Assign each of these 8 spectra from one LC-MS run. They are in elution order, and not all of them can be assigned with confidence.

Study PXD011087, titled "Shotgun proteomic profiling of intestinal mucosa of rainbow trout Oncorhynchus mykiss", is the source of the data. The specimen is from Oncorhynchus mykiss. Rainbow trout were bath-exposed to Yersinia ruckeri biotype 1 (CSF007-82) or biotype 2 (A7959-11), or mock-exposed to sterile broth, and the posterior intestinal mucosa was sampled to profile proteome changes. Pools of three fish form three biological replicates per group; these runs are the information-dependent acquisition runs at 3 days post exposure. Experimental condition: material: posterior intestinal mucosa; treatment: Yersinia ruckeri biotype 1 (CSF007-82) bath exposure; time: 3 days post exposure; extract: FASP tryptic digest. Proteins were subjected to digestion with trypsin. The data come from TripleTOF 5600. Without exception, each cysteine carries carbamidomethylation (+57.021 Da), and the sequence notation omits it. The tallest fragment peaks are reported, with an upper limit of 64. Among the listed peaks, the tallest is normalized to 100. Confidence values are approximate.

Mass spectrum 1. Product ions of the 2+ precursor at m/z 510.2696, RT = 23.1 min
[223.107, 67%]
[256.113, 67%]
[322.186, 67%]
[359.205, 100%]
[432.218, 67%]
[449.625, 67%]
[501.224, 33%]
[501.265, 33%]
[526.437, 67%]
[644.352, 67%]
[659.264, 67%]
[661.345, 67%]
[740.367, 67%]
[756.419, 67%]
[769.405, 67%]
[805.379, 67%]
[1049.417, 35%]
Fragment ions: -
Suggested sequence: none found

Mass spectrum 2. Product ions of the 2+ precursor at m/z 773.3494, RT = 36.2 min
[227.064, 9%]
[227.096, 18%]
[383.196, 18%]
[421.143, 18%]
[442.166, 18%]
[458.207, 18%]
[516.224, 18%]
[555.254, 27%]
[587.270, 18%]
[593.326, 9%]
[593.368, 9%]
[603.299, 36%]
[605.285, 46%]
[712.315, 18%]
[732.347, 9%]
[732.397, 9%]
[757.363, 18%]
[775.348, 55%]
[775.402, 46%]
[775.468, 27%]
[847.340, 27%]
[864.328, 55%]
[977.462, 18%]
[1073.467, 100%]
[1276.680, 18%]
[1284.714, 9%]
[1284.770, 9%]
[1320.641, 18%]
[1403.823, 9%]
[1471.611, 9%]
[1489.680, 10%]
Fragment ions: -
Suggested sequence: no confident match

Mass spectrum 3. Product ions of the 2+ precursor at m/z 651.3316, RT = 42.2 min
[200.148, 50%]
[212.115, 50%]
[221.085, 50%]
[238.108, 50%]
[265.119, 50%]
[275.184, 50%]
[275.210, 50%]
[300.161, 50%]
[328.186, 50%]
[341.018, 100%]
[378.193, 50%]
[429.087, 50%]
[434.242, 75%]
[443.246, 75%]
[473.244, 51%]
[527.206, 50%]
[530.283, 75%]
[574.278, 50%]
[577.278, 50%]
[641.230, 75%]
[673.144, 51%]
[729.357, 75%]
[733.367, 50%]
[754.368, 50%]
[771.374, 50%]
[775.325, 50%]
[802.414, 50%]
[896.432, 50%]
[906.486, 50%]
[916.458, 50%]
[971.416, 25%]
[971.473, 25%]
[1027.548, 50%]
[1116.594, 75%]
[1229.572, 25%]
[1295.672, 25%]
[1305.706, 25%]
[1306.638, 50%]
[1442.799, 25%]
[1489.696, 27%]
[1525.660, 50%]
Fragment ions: -
Suggested sequence: no peptide assigned

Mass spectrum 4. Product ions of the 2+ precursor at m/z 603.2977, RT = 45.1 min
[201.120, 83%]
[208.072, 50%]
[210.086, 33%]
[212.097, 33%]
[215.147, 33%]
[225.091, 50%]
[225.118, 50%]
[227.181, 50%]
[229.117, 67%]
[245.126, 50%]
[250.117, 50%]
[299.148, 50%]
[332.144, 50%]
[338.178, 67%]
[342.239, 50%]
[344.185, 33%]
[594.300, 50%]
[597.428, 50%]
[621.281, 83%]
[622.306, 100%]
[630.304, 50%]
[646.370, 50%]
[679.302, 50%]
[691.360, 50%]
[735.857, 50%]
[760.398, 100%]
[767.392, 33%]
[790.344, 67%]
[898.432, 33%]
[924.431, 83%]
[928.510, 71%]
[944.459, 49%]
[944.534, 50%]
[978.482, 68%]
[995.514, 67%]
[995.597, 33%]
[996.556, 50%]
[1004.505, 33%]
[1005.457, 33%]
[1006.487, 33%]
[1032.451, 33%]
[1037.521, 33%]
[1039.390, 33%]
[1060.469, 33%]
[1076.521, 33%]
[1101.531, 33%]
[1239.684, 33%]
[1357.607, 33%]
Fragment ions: -
Suggested sequence: no confident match

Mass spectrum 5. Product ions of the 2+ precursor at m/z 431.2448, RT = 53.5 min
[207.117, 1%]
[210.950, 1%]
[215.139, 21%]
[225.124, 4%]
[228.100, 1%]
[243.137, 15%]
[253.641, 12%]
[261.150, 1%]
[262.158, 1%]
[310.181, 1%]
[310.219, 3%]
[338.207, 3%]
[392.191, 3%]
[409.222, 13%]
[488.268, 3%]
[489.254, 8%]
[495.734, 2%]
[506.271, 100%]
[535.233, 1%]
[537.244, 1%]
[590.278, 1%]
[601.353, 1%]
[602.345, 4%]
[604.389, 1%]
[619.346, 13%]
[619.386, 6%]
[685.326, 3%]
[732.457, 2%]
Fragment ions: y4 at 506.271, a2 at 215.139, b2 at 243.137, y3 at 409.222, y5 at 619.346, y4(2+) at 253.641, y4-NH3 at 489.254, b2-H2O at 225.124, y3-NH3 at 392.191, b3-H2O at 338.207, y4-H2O at 488.268, y5(2+) at 310.181, y5-H2O at 601.353
Suggested sequence: ELLPSFR [about even, 55%]

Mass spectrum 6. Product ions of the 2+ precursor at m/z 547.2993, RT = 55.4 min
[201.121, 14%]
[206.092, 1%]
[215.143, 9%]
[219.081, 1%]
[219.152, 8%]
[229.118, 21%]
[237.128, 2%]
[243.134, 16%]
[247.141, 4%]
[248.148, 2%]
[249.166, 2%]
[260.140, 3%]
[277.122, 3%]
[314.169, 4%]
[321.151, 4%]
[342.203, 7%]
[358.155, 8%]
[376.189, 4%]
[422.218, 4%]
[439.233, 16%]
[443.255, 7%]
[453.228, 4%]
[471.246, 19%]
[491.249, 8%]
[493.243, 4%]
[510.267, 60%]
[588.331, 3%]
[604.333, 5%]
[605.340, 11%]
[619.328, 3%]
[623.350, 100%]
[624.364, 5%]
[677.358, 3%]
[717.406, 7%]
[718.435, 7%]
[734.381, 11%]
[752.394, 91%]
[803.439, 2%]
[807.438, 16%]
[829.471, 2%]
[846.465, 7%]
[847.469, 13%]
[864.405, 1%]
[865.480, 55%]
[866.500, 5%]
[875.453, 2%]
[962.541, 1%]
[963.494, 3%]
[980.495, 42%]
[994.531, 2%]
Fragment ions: y5 at 623.350, y7 at 865.480, y8 at 980.495, b2 at 229.118, b4 at 471.246, EI internal at 243.134, a2 at 201.121, y7-H2O at 847.469, y5-H2O at 605.340, b3 at 358.155, y6-H2O at 718.435, b4-H2O at 453.228, y8-NH3 at 963.494
Suggested sequence: LDEITLSFR [less likely, 30%]; LDEILTSFR [less likely, 25%]

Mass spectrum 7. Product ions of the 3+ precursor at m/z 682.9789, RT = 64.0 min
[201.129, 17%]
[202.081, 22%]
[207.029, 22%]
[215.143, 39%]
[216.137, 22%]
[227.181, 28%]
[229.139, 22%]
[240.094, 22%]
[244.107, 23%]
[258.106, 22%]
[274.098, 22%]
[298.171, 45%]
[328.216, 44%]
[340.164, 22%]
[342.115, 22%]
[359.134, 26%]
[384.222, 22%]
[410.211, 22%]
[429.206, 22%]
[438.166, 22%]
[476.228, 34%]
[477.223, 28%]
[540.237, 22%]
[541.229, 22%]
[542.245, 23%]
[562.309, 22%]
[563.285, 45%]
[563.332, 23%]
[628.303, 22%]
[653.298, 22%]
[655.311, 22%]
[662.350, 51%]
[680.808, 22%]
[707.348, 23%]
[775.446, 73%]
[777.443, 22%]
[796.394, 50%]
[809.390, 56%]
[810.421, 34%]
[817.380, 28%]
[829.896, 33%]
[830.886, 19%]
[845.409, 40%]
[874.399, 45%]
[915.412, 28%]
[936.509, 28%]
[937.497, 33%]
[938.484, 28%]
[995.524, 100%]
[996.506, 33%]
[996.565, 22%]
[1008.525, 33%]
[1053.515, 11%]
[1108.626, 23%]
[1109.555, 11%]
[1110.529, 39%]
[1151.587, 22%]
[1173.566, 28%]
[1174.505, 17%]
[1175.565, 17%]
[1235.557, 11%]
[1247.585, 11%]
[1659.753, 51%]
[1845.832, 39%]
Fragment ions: -
Suggested sequence: no reliable match

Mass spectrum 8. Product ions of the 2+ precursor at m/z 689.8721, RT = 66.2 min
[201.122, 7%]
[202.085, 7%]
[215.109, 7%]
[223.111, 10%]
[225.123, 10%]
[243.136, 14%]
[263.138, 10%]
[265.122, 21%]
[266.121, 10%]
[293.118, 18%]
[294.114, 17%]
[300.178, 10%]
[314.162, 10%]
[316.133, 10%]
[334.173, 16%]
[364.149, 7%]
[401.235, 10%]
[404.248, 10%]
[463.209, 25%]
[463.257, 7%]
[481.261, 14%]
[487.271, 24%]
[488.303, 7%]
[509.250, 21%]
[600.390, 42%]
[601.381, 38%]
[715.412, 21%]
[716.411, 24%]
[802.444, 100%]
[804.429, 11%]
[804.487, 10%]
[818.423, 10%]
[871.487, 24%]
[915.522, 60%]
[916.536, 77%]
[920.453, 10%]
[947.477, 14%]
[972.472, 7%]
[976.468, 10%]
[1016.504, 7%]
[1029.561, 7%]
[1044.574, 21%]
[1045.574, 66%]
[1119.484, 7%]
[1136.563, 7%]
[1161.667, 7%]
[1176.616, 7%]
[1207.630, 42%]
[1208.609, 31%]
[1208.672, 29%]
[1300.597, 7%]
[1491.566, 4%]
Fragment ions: -
Suggested sequence: no peptide assigned